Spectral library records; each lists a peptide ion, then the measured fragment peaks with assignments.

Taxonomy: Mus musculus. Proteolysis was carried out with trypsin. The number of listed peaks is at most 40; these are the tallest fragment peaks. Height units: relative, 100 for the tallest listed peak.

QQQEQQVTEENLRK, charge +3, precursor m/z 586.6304
101.071 31 a1
129.066 30
129.102 17 y1-H2O
175.119 46
195.076 10
212.102 12
215.138 13
239.113 11 b2-H2O
240.097 46 b2-NH3
244.092 11 int. EN
257.124 15 b2
312.639 13
351.128 15
368.155 26 b3-NH3
420.239 11
445.239 34 y7^2
494.775 11 y8^2
496.215 13 b4-H2O
497.198 13 b4-NH3
530.340 12 y4
550.292 20 y9-NH3^2
568.335 19
569.316 29
580.628 11 precursor-H2O^3
614.323 19 y10-NH3^2
624.270 15 b5-H2O
642.286 11 b5
643.352 16
644.276 30
659.382 31 y5
742.382 15 y12-H2O^2
742.871 14 y12-NH3^2
752.332 25 b6-H2O
761.380 12
788.425 37 y6
839.473 42
889.472 100 y7
914.331 15
930.410 11
988.544 29 y8
ID confidence: confident, 99%